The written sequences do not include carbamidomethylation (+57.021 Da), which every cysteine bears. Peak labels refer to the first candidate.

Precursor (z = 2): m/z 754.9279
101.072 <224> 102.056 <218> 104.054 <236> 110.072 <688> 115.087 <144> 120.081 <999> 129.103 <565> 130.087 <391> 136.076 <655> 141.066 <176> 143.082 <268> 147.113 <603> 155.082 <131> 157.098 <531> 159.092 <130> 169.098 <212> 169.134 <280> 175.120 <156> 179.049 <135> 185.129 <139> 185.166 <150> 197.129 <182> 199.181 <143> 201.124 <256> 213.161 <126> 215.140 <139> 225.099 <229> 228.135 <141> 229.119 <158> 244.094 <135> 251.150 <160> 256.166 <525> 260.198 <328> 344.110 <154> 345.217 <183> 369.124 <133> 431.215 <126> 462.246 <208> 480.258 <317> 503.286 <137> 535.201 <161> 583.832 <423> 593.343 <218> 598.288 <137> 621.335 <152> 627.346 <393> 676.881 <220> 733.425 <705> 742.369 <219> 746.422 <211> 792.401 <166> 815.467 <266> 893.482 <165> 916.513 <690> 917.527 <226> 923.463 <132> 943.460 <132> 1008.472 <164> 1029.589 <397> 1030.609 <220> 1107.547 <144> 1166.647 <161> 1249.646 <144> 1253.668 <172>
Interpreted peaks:
916.51 → y8
110.07 → H immonium
147.11 → y1
129.10 → a1
157.10 → b1
256.17 → b2
583.83 → y10^2
1029.59 → y9
627.35 → y11^2
130.09 → y1-NH3
260.20 → y2
480.26 → b4
815.47 → y7
225.10 → int SH
101.07 → Q immonium
676.88 → y12^2
593.34 → b5
102.06 → E immonium
462.25 → b4-H2O
197.13 → int LT-H2O
893.48 → b8
1166.65 → y10
251.15 → int HL
1249.65 → b11
228.14 → int LN
215.14 → int LT
503.29 → y4
244.09 → int NE
Proposed peptide: (carb)-LVSHLTAQLNELK [99%]
Mods: carbamylation on the N-terminus
Theoretical neutral mass: 1507.8358 Da
Species: Homo sapiens
Observed mass: 1507.841 Da

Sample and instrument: Species of origin: Homo sapiens. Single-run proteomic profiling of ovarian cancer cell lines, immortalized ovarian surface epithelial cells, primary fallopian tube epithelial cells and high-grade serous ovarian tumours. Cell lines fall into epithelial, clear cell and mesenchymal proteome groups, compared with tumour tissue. Experimental condition: material: cell line; strain: IGROV1. The digesting enzyme was trypsin. Spectra were acquired by HCD fragmentation.